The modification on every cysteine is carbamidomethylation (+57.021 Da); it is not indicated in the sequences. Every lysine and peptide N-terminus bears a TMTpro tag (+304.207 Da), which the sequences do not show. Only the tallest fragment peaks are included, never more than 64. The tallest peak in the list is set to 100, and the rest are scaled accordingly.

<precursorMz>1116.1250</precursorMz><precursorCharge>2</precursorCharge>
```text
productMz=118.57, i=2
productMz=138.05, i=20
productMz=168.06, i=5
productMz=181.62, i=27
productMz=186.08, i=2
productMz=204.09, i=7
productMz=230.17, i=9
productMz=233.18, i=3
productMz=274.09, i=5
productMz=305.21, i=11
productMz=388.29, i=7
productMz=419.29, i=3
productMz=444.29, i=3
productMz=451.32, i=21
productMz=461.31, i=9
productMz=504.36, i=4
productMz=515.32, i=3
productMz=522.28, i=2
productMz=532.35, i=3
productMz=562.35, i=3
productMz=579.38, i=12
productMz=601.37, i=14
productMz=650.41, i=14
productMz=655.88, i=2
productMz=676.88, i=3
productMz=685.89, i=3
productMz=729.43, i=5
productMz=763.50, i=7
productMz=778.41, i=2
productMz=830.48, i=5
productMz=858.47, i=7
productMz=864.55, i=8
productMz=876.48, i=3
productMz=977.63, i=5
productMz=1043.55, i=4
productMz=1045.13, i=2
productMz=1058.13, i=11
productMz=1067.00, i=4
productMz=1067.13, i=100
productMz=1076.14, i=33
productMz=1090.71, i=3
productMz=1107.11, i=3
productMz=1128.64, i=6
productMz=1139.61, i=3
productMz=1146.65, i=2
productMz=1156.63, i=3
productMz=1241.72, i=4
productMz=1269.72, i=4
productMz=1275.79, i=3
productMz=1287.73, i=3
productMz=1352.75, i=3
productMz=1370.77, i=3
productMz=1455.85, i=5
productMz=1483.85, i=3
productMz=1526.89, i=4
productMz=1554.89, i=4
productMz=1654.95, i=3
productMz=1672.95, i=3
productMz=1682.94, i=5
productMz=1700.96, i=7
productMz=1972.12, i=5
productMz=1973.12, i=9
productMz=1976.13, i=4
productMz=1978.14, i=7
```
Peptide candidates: {"RAS[+79.9663]QEANLLTLAQK": 0.99}
Chemical formula: C81[13C]14H166N23[15N]4O31P | Calculated mass: 2230.2332 Da | Intensity explained: 54% | Bonds covered: 10 of 13 | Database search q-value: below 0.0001 | Source protein: Mitotic deacetylase-associated SANT domain protein (MIDEAS, Q6PJG2) | Residues: 459-472 | Organism: Homo sapiens | Observed mass: 2230.235 Da | Order not shown by the fragments: S3-E5, A6-N7
Identified fragments: 1067.13 is precursor-H3PO4 2+, 451.32 is y1, 601.37 is b3-H3PO4, 650.41 is y3, 579.38 is y2, 305.21 is tag ion, 461.31 is b1, 864.55 is y5, 858.47 is b5-H3PO4, 763.50 is y4, 977.63 is y6, 1682.94 is b13-H3PO4, 729.43 is b4-H3PO4, 1554.89 is b12-H3PO4, 1269.72 is b9-H3PO4, 1043.55 is b7-H3PO4, 504.36 is a2, 562.35 is y2-NH3, 1370.77 is b10-H3PO4, 685.89 is b10-H3PO4 2+, 1156.63 is b8-H3PO4, 515.32 is b2-NH3, 1275.79 is y9, 1672.95 is y13-H3PO4, 1483.85 is b11-H3PO4, 532.35 is b2, 1090.71 is y7, 1107.11 is precursor-H2O 2+, 522.28 is b7-H3PO4 2+

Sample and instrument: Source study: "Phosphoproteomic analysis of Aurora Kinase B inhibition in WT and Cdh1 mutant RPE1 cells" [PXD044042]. The biological material was derived from Homo sapiens. Sample conditions: strain: RPE1; material: cells; tmt mix: wild type and Cdh1 mutant, barasertib and untreated. The digesting enzyme was trypsin. The peptide ions were fragmented by HCD; the mass spectrometer was Orbitrap Eclipse.